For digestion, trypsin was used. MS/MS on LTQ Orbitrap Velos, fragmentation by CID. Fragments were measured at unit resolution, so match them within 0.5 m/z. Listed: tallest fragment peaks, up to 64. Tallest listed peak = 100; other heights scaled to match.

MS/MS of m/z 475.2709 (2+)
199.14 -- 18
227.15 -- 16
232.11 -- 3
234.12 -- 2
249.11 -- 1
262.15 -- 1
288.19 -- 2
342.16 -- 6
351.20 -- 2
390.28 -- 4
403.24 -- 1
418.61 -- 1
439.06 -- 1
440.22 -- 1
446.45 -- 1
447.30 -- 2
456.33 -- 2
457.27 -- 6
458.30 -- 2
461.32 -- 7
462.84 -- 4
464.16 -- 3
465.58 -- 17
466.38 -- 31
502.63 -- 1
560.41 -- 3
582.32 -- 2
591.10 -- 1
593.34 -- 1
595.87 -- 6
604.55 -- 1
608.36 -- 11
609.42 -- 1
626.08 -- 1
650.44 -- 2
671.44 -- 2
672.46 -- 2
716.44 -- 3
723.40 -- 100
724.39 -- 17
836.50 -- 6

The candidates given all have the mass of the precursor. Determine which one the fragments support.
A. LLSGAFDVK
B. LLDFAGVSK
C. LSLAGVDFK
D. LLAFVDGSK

B, namely LLDFAGVSK. A count of matched b and y ions gives 4 for A, 11 for B, 2 for C and 6 for D.

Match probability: 0.99
Ion assignments: 199.14 = a2; 227.15 = b2; 342.16 = b3; 390.28 = y4; 466.38 = precursor-18^2; 560.41 = b5; 608.36 = y6; 609.42 = y6 isotope; 716.44 = b7; 723.40 = y7; 724.39 = y7 isotope; 836.50 = y8